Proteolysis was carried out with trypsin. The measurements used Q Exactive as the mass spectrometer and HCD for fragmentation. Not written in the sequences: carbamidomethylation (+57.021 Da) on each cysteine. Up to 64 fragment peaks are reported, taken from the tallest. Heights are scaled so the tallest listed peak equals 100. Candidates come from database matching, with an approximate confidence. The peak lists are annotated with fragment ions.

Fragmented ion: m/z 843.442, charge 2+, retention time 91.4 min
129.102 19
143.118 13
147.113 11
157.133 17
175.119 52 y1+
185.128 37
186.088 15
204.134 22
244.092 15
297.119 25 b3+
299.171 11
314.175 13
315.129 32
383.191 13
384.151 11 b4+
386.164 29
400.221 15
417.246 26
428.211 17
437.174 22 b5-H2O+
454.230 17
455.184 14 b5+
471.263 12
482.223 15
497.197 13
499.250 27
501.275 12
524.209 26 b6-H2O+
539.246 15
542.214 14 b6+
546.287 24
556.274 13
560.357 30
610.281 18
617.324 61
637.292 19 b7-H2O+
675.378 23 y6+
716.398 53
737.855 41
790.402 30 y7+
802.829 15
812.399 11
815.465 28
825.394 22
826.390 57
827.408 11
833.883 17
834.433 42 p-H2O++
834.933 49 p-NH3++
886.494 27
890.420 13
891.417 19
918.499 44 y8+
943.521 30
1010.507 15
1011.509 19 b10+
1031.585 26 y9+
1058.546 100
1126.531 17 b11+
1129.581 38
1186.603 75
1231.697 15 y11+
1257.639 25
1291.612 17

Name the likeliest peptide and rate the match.
[Gln->pyro-Glu]-QGQSASLIKDDGSIKR (0.99)